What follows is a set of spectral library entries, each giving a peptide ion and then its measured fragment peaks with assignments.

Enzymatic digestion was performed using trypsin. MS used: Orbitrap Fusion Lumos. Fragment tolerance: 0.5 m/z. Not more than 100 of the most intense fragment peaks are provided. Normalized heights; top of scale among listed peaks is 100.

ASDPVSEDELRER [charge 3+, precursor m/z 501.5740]
159.13	2	?
169.26	2	?
173.19	4	?
175.19	2	?
185.18	1	?
197.07	1	?
199.24	1	?
201.21	2	?
213.17	1	?
230.29	1	?
235.19	1	?
256.13	4	b(3)-18
274.15	1	?
287.40	2	?
312.22	1	?
330.31	1	?
351.90	3	y(5)^2
371.23	2	?
372.36	1	?
387.32	1	?
404.48	2	?
410.85	26	y(10)^3
416.47	1	?
424.29	1	?
425.40	1	?
437.36	2	?
443.21	1	?
449.02	3	y(11)^3
452.13	3	b(5)-18
457.41	1	?
461.37	3	?
465.11	2	?
466.30	1	?
471.52	1	?
473.63	3	y(7)^2
474.45	2	?
476.24	2	?
481.28	1	?
483.28	2	?
484.22	1	?
492.71	3	?
495.37	2	?
496.39	1	?
517.48	29	y(8)^2
522.35	1	?
528.35	2	?
530.40	1	?
542.42	1	?
547.23	1	?
553.01	2	?
558.74	6	?
567.00	17	y(9)^2
571.52	3	?
573.35	1	?
586.71	2	?
590.41	2	?
596.51	2	?
600.25	1	?
606.58	5	?
607.41	2	?
615.60	100	y(10)^2
628.36	1	?
629.58	2	?
632.49	1	?
635.48	1	?
638.56	1	?
642.52	1	?
644.33	4	?
645.32	2	?
651.55	3	?
657.23	1	?
659.40	2	?
664.06	3	?
673.04	32	y(11)^2
677.70	1	?
685.40	1	?
701.55	6	?
702.42	2	?
707.56	3	?
716.59	15	y(12)^2
721.60	4	?
739.37	4	?
744.46	2	?
758.47	1	?
760.44	2	?
771.44	1	?
773.54	2	?
783.49	2	?
802.53	15	?
902.46	2	?
903.47	3	?
1016.51	3	y(8)-17
1033.64	2	?
1055.58	1	?
Estimated confidence: 99%

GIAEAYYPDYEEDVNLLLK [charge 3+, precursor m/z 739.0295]
172.06	8	?
173.38	5	?
201.73	5	?
213.73	6	?
214.53	7	?
215.55	5	?
242.78	8	?
243.69	5	?
260.62	6	?
261.55	12	?
272.86	11	?
293.78	9	?
327.79	5	?
329.63	6	?
341.89	6	?
364.55	6	?
371.70	7	?
374.26	21	?
376.69	17	?
407.63	7	?
415.04	6	?
435.79	11	?
442.93	20	?
455.52	6	?
469.54	5	y(4)-17
471.49	7	?
477.51	5	?
486.64	12	y(4)
489.52	6	?
492.53	6	?
505.50	16	?
511.47	5	?
516.54	6	?
527.58	5	?
537.41	10	?
539.42	8	?
553.48	11	?
555.52	7	?
560.73	14	?
566.44	5	?
568.43	5	?
570.49	12	?
571.59	7	?
577.50	13	a(6)
583.56	7	y(5)-17
587.53	7	b(6)-18
598.44	9	?
600.65	35	y(5)
605.55	22	b(6)
610.34	7	?
616.57	5	?
634.31	13	?
639.51	7	?
652.48	8	?
655.48	10	?
666.52	6	?
668.43	14	?
682.45	6	?
684.49	9	?
697.52	6	?
699.65	34	y(6)
712.55	7	?
715.65	17	y(12)-18^2
724.51	35	y(12)^2
725.24	48	?
731.42	6	?
749.45	23	?
750.44	8	?
761.74	6	?
768.52	26	b(7)
797.42	17	?
806.26	39	y(13)^2
814.67	62	y(7)
825.60	6	?
830.51	9	?
848.52	7	?
912.51	10	?
925.65	13	y(8)-18
943.70	100	y(8)
962.52	14	b(9)-18
972.58	6	?
980.56	12	b(9)
1029.60	7	?
1054.69	14	y(9)-18
1057.54	6	?
1072.71	62	y(9)
1075.52	16	?
1100.66	5	?
1125.54	8	?
1128.60	6	?
1143.57	8	b(10)
1188.62	8	?
1217.72	5	?
1235.73	42	y(10)
1272.62	6	b(11)
1332.72	7	?
1350.74	37	y(11)
1429.75	13	?
1447.77	85	y(12)
1610.81	9	y(13)
Estimated confidence: 99%

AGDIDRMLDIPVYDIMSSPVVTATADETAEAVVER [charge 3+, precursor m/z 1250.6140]
197.11	6	?
397.30	6	?
403.28	5	y(3)
475.28	31	?
484.28	4	y(4)-18
502.31	6	y(4)
516.29	4	?
551.17	5	?
553.40	5	?
560.36	6	?
570.24	4	?
573.39	9	y(5)
588.38	13	?
599.52	8	b(11)^2
649.45	4	?
691.50	6	?
702.47	8	y(6)
716.04	4	?
719.39	8	?
730.41	4	b(13)^2
773.58	9	y(7)
787.65	6	?
788.52	13	?
844.67	7	?
853.63	7	?
857.51	6	y(8)-17
859.63	5	?
870.35	4	?
872.43	11	b(8)
874.52	19	y(8)
889.42	5	?
904.48	5	?
910.03	6	b(16)^2
916.71	4	?
931.87	5	?
957.16	5	?
980.76	5	?
987.50	59	b(9)
994.66	7	?
997.66	10	?
1003.59	25	y(9)
1029.66	6	?
1031.17	5	?
1046.49	5	?
1059.57	4	?
1073.38	5	?
1082.63	5	b(10)-18
1084.43	4	?
1087.36	8	?
1092.73	6	?
1100.56	100	b(10)
1102.53	4	?
1118.55	33	y(10)
1142.60	7	?
1145.83	6	?
1160.63	7	?
1168.60	5	?
1173.73	5	?
1189.55	44	y(11)
1197.84	5	?
1217.69	8	?
1221.02	6	?
1233.79	5	?
1256.75	8	?
1268.75	12	a(12) or y(24)-17^2
1271.46	9	?
1290.63	63	y(12)
1296.73	22	b(12)
1325.74	6	y(25)^2
1343.71	7	y(13)-18
1361.76	42	y(13)
1367.86	4	?
1385.89	5	?
1417.88	7	?
1432.77	5	?
1441.86	5	?
1444.76	9	y(14)-18
1452.91	5	?
1459.75	16	b(13)
1462.74	77	y(14)
1479.89	5	?
1522.54	6	?
1543.77	5	y(15)-18
1561.82	35	y(15)
1574.85	48	b(14)
1660.95	12	y(16)
1687.87	13	b(15)
1739.91	9	y(17)-18
1747.03	4	?
1757.91	99	y(17)
1790.98	6	?
1818.92	17	b(16)
1844.91	19	y(18)
1888.74	5	?
1905.88	9	b(17)
1932.00	28	y(19)
1947.11	5	?
1965.04	6	?
1975.00	11	b(18)-18
1993.04	25	b(18)
Estimated confidence: 99%